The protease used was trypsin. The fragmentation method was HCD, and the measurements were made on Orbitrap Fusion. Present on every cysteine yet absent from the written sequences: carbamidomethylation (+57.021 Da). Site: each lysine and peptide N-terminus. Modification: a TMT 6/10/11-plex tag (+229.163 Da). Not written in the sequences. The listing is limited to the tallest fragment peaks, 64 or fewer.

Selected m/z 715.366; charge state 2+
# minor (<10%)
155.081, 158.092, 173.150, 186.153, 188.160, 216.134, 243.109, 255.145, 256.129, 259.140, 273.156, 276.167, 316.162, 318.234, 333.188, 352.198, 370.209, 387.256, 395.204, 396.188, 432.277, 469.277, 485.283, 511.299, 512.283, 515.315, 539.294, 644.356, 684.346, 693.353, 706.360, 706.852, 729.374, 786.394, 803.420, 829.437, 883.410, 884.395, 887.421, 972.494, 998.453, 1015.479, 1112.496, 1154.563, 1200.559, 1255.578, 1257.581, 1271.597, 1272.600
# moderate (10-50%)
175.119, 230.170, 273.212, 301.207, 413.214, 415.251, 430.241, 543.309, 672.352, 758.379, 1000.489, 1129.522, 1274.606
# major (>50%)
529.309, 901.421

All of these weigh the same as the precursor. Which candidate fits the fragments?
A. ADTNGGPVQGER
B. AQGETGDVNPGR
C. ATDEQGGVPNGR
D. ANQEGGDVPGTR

Option: D; peptide: ANQEGGDVPGTR.

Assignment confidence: 0.99
Annotated peaks: internal PG 155.081 | y1-NH3 158.092 | y1 175.119 | intact tag 230.170 | internal NQ 243.109 | internal PGT 256.129 | y2-NH3 259.140 | a1 273.212 | y2 276.167 | b1 301.207 | y3-NH3 316.162 | y3 333.188 | a2 387.256 | y4-NH3 413.214 | b2 415.251 | y4 430.241 | y5-H2O 511.299 | y5-NH3 512.283 | a3 515.315 | y5 529.309 | b3 543.309 | a4 644.356 | b4 672.352 | parent-H2O²⁺ 706.360 | parent-NH3²⁺ 706.852 | b5 729.374 | y8 758.379 | b6 786.394 | b7-H2O 883.410 | b7-NH3 884.395 | y9 887.421 | b7 901.421 | a8 972.494 | y10-NH3 998.453 | b8 1000.489 | y10 1015.479 | y11-NH3 1112.496 | y11 1129.522 | b10 1154.563